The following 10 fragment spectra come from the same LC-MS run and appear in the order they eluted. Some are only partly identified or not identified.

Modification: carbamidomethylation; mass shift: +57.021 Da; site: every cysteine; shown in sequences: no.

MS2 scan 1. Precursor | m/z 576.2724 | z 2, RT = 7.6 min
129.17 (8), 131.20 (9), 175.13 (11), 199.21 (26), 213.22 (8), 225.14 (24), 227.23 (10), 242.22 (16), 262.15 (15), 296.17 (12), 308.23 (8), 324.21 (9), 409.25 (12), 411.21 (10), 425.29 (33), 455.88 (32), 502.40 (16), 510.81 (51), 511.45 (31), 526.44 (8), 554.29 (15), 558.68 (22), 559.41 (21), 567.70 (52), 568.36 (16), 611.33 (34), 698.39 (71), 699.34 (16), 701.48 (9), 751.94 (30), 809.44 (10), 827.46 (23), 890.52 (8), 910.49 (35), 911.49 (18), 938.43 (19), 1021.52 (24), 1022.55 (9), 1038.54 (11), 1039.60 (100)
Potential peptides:
1. LQT(-h2o)ESGEYSR (90%)
Monoisotopic mass: 1150.5255 Da | Precursor mass error: +4.1 ppm | Source protein: Myosin-1 (MYH1, P12882) | Position in protein: 1284-1293 | Species: Homo sapiens | Neutral mass: 1150.530 Da | Order not fixed by the main ion series: none
Annotation: [(175.13, "y1"), (225.14, "b2-NH3"), (242.22, "b2"), (262.15, "y2"), (308.23, "b3-NH3"), (425.29, "y3"), (455.88, "y8(2+)"), (510.81, "y9-H2O(2+)"), (554.29, "y4"), (567.70, "p-H2O(2+)"), (611.33, "y5"), (698.39, "y6"), (699.34, "y6+i"), (809.44, "y7-H2O"), (827.46, "y7"), (890.52, "b8"), (910.49, "y8"), (911.49, "y8+i"), (1021.52, "y9-NH3"), (1022.55, "y9-NH3+i"), (1038.54, "y9")]

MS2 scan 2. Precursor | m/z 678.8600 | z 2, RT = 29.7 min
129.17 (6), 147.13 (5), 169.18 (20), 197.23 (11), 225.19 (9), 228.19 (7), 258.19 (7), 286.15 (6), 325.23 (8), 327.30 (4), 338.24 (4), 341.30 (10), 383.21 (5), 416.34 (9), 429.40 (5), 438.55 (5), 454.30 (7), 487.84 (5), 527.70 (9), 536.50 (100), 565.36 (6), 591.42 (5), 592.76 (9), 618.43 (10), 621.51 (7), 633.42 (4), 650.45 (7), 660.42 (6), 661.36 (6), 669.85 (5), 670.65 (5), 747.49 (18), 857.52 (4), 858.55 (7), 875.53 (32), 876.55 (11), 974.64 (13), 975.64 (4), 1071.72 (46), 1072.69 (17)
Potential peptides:
1. N(deam)GLPVQESDRLK (98%)
Monoisotopic mass: 1355.7045 Da | Precursor mass error: +0.7 ppm | Source protein: Myosin-binding protein C, slow-type (MYBPC1, Q00872) | Position in protein: 467-478 | Species: Homo sapiens | Neutral mass: 1355.705 Da | Order not fixed by the main ion series: S8-D9, R10-L11
Annotation: [(129.17, "y1-H2O"), (147.13, "y1"), (258.19, "a3"), (286.15, "b3"), (383.21, "b4"), (416.34, "y3"), (429.40, "y7-H2O(2+)"), (438.55, "y7(2+)"), (454.30, "a5"), (487.84, "y8(2+)"), (536.50, "y9(2+)"), (592.76, "y10(2+)"), (618.43, "y5"), (621.51, "y11(2+)"), (669.85, "p-H2O(2+)"), (747.49, "y6"), (857.52, "y7-H2O"), (858.55, "y7-NH3"), (875.53, "y7"), (876.55, "y7+i"), (974.64, "y8"), (975.64, "y8+i"), (1071.72, "y9"), (1072.69, "y9+i")]

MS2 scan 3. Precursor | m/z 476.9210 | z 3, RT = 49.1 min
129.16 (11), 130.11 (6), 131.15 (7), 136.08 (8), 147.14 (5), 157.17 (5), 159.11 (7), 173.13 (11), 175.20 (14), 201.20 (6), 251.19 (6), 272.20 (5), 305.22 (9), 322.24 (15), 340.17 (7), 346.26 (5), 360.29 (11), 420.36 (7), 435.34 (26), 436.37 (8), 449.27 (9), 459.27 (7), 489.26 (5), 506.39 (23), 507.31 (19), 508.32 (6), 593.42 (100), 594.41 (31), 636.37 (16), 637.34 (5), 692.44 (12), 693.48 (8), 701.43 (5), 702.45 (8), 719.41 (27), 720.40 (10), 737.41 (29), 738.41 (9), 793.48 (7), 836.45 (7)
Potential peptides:
1. KGSSFQ(deam)TVSALFR (98%)
Monoisotopic mass: 1427.7409 Da | Precursor mass error: +0.2 ppm | Neutral mass: 1427.741 Da | Order not fixed by the main ion series: K1-S4, F5-Q6
Annotation: [(157.17, "y1-H2O"), (175.20, "y1"), (305.22, "y2-NH3"), (322.24, "y2"), (360.29, "b4"), (435.34, "y3"), (436.37, "y3+i"), (506.39, "y4"), (593.42, "y5"), (594.41, "y5+i"), (636.37, "b6"), (637.34, "b6+i"), (692.44, "y6"), (719.41, "b7-H2O"), (720.40, "b7-H2O+i"), (737.41, "b7"), (738.41, "b7+i"), (793.48, "y7"), (836.45, "b8")]

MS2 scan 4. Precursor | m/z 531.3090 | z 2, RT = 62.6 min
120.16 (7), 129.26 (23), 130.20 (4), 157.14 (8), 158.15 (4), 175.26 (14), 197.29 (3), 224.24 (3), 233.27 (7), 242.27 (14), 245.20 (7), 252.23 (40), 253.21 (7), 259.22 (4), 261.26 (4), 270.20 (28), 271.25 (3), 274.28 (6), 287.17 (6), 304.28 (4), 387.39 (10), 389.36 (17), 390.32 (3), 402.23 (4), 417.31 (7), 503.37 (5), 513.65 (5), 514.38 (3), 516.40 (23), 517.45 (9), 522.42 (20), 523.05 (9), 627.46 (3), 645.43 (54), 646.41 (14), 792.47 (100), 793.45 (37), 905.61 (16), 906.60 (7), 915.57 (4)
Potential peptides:
1. (fo)-KLFEELVR (70%)
2. K(fo)LFEELVR (20%)
The site of the modification is ambiguous.
Source protein: Isoform M1 of Pyruvate kinase PKM (PKM, P14618-2) | Position in protein: 393-400 | Species: Homo sapiens | Neutral mass: 1060.603 Da
Annotation, taking the likeliest candidate: [(120.16, "imm. F"), (129.26, "a1"), (175.26, "y1"), (242.27, "a2"), (252.23, "b2-H2O"), (270.20, "b2"), (274.28, "y2"), (387.39, "y3"), (389.36, "a3"), (417.31, "b3"), (516.40, "y4"), (517.45, "y4+i"), (522.42, "p-H2O(2+)"), (627.46, "y5-H2O"), (645.43, "y5"), (646.41, "y5+i"), (792.47, "y6"), (793.45, "y6+i"), (905.61, "y7"), (906.60, "y7+i")]

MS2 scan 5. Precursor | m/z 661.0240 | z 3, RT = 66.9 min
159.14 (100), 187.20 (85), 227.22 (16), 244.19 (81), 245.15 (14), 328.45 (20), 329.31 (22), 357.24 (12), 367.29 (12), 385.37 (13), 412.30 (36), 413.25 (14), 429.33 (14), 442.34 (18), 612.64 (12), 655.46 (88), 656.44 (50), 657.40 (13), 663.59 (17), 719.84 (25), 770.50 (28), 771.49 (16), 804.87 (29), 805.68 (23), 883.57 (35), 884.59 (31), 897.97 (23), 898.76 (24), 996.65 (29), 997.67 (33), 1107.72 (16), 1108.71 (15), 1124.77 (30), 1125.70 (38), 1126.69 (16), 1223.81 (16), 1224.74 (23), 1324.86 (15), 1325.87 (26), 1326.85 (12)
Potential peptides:
1. DAGEGLLTVQ(deam)ILDPEGKPK (90%)
Monoisotopic mass: 1980.0415 Da | Precursor mass error: +4.4 ppm | Source protein: Filamin-C (FLNC, Q14315) | Position in protein: 1568-1586 | Species: Homo sapiens | Neutral mass: 1980.050 Da | Order not fixed by the main ion series: D1-A2, G3-L6, P14-E15, G16-K19
Annotation: [(159.14, "a2"), (187.20, "b2"), (227.22, "y2-NH3"), (244.19, "b3 or y2"), (328.45, "y6(2+)"), (412.30, "y4-NH3 or b5-H2O"), (429.33, "y4"), (442.34, "y8(2+)"), (655.46, "y6"), (663.59, "y12(2+)"), (719.84, "y13(2+)"), (770.50, "y7"), (771.49, "y7+i"), (883.57, "y8"), (897.97, "y17(2+)"), (996.65, "y9"), (1107.72, "y10-H2O"), (1125.70, "y10"), (1126.69, "y10+i"), (1224.74, "y11"), (1325.87, "y12")]

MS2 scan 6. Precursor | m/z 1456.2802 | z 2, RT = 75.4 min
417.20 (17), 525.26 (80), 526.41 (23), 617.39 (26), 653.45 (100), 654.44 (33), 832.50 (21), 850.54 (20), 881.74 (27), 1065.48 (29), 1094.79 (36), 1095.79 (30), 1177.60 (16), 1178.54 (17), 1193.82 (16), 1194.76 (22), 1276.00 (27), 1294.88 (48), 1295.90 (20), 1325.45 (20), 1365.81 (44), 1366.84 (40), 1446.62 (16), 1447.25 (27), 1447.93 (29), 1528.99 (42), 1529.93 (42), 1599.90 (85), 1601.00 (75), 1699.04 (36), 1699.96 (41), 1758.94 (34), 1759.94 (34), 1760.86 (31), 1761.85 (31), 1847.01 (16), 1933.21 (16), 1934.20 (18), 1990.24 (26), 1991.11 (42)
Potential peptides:
1. YVVTATNTAGSFVAYATVNVLDKPGPVR via the M+1 peak (70%)
2. YVVTATNTAGSFVAYATVN(deam)VLDKPGPVR (25%)
The extra dalton could be deamidation or an isotope peak.
Source protein: Titin (TTN, Q8WZ42) | Position in protein: 19201-19228 | Species: Homo sapiens | Neutral mass: 2910.546 Da (M+1 peak)
Annotation, taking the likeliest candidate: [(525.26, "y5"), (526.41, "y5+i"), (617.39, "b6-H2O"), (653.45, "y6"), (654.44, "y6+i"), (832.50, "b8-H2O"), (850.54, "b8"), (881.74, "y8"), (1065.48, "b11"), (1094.79, "y10"), (1095.79, "y10+i"), (1193.82, "y11"), (1194.76, "b12-H2O"), (1294.88, "y12"), (1295.90, "y12+i"), (1365.81, "y13"), (1366.84, "y13+i"), (1446.62, "p-H2O(2+)"), (1528.99, "y14"), (1529.93, "y14+i"), (1599.90, "y15"), (1601.00, "y15+i"), (1699.04, "y16"), (1699.96, "b17-H2O"), (1933.21, "y18"), (1934.20, "y18+i"), (1990.24, "y19")]

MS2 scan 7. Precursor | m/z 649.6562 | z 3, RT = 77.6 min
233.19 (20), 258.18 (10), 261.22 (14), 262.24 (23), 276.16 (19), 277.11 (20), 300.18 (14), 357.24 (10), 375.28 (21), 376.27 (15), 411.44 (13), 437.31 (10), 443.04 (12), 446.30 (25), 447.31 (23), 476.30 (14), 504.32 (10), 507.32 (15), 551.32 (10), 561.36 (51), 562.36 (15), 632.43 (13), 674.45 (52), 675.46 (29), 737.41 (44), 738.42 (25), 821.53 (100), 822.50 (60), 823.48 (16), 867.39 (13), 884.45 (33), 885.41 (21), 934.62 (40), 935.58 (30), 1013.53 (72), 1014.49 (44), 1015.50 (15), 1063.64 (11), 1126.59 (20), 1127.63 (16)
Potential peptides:
1. IGHENGEFQ(deam)IFLDALDK (65%)
2. IGHEN(deam)GEFQIFLDALDK (30%)
The site of the modification is ambiguous.
Source protein: Carbonic anhydrase 3 (CA3, P07451) | Position in protein: 149-165 | Species: Homo sapiens | Neutral mass: 1945.947 Da
Annotation, taking the likeliest candidate: [(262.24, "y2"), (276.16, "b5(2+)"), (357.24, "y3-H2O"), (375.28, "y3"), (411.44, "y7(2+)"), (437.31, "b4"), (443.04, "b8(2+)"), (446.30, "y4"), (507.32, "b9(2+)"), (551.32, "b5"), (561.36, "y5"), (562.36, "y5+i"), (674.45, "y6"), (675.46, "y6+i"), (737.41, "b7"), (738.42, "b7+i"), (821.53, "y7"), (822.50, "y7+i"), (867.39, "b8-NH3"), (884.45, "b8"), (885.41, "b8+i"), (934.62, "y8"), (935.58, "y8+i"), (1013.53, "b9"), (1014.49, "b9+i"), (1063.64, "y9"), (1126.59, "b10"), (1127.63, "b10+i")]

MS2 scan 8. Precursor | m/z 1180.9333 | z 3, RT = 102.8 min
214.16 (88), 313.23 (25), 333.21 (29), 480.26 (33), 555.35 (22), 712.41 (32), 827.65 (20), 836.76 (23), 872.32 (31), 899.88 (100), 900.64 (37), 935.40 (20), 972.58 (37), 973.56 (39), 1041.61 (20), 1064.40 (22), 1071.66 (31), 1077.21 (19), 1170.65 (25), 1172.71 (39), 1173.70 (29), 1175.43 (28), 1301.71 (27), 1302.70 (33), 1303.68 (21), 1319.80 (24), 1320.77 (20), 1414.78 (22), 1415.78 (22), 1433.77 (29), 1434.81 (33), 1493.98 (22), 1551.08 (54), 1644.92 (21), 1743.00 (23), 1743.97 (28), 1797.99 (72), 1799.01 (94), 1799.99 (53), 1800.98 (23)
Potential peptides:
1. VNVKNEEIDEMIKEAPGPIN(deam)FTVFLTMFGEK (45%)
2. VNVKNEEIDEMIKEAPGPINFTVFLTMFGEK via the M+1 peak (35%)
The extra dalton could be deamidation or an isotope peak.
Neutral mass: 3539.778 Da
Annotation, taking the likeliest candidate: [(214.16, "b2"), (313.23, "b3"), (333.21, "y3"), (480.26, "y4"), (555.35, "b5"), (712.41, "y6"), (827.65, "b14-H2O(2+)"), (836.76, "b14(2+)"), (872.32, "b15(2+)"), (899.88, "y16(2+)"), (935.40, "y17(2+)"), (972.58, "y8"), (1041.61, "b9"), (1064.40, "y19(2+)"), (1071.66, "y9"), (1077.21, "y28(3+)"), (1170.65, "b10"), (1172.71, "y10"), (1173.70, "y10+i"), (1301.71, "b11"), (1302.70, "y11-NH3"), (1303.68, "y11-NH3+i"), (1319.80, "y11"), (1320.77, "y11+i"), (1414.78, "b12"), (1415.78, "b12+i"), (1434.81, "y12"), (1493.98, "y26(2+)"), (1551.08, "y27(2+)"), (1644.92, "y14"), (1743.00, "b15"), (1743.97, "b15+i"), (1799.01, "y16"), (1799.99, "y16+i")]

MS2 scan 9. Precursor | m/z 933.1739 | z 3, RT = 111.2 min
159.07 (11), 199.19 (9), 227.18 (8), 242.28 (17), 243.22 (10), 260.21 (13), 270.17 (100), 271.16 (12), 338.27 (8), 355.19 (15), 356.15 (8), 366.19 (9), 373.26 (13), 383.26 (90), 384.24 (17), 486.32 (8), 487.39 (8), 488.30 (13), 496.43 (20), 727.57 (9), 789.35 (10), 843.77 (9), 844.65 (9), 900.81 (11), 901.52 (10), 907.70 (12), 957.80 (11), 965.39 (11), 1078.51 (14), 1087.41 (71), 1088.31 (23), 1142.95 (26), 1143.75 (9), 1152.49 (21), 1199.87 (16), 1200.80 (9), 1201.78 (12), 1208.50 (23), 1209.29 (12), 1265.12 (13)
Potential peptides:
1. (fo)-LQLLEPFDKWDGKDLEDLQILIK (85%)
Monoisotopic mass: 2796.4949 Da | Precursor mass error: +1.8 ppm | Source protein: Aconitate hydratase, mitochondrial (ACO2, Q99798) | Position in protein: 565-587 | Species: Homo sapiens | Neutral mass: 2796.500 Da | Order not fixed by the main ion series: L1-Q2, P6-F7, K9-D17, L18-Q19, I22-K23
Annotation: [(159.07, "imm. W"), (242.28, "y2-H2O or a2"), (260.21, "y2"), (270.17, "b2"), (366.19, "b3-NH3"), (373.26, "y3"), (383.26, "b3"), (384.24, "b3+i"), (486.32, "y4"), (496.43, "b4"), (727.57, "y6"), (843.77, "y14(2+) or y21(3+)"), (907.70, "y15(2+)"), (965.39, "y16(2+)"), (1087.41, "y18(2+)"), (1208.50, "y20(2+)"), (1265.12, "y21(2+)")]

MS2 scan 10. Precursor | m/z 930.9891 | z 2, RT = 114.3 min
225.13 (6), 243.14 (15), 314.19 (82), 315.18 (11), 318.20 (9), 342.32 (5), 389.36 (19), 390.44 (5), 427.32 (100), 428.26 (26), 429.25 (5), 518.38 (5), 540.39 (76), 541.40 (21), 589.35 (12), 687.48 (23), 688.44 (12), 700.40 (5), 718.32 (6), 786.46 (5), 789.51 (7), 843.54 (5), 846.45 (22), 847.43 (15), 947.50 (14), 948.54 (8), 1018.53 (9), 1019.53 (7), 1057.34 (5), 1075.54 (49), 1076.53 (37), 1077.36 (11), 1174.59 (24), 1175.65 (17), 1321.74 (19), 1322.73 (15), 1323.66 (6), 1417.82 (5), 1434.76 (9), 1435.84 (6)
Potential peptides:
1. (fo)-TLALLFVGATGAEAEAGGGK (90%)
Monoisotopic mass: 1859.9629 Da | Precursor mass error: +0.4 ppm | Source protein: Myosin-1 (MYH1, P12882) | Position in protein: 619-638 | Species: Homo sapiens | Neutral mass: 1859.964 Da | Order not fixed by the main ion series: T1-L2, G17-K20
Annotation: [(225.13, "b2-H2O"), (243.14, "b2"), (314.19, "b3"), (318.20, "y4"), (389.36, "y5"), (390.44, "y5+i"), (427.32, "b4"), (428.26, "b4+i"), (518.38, "y6"), (540.39, "b5"), (541.40, "b5+i"), (589.35, "y7"), (687.48, "b6"), (688.44, "b6+i"), (700.40, "y8-H2O"), (718.32, "y8"), (786.46, "b7"), (789.51, "y9"), (843.54, "b8"), (846.45, "y10"), (847.43, "y10+i"), (947.50, "y11"), (948.54, "y11+i"), (1018.53, "y12"), (1019.53, "y12+i"), (1075.54, "y13"), (1076.53, "y13+i"), (1174.59, "y14"), (1175.65, "y14+i"), (1321.74, "y15"), (1322.73, "y15+i"), (1417.82, "y16-NH3"), (1434.76, "y16"), (1435.84, "y16+i")]

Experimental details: The sample material stems from Homo sapiens. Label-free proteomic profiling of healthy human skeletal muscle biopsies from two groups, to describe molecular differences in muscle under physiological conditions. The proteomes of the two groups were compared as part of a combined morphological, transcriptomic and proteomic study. Peptides were produced with trypsin as the protease. Run on Orbitrap Fusion Lumos, fragmented with HCD. Fragment tolerance: 0.5 m/z.